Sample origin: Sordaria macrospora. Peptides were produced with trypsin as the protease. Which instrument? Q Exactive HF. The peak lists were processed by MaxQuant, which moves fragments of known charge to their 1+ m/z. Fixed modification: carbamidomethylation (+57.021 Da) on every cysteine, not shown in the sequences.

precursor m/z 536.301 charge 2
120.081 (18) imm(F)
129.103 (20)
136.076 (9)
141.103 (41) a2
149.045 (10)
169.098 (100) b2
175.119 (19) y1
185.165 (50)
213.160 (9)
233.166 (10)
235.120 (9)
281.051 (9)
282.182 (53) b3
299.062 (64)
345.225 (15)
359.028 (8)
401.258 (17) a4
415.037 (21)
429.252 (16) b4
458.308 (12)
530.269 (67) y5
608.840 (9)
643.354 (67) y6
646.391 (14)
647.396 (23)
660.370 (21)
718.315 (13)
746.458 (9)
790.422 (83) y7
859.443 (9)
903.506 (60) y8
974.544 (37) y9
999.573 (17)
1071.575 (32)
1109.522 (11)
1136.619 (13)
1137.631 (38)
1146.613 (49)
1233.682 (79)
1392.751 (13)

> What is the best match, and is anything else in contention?
PALFIGNSPR (0.99)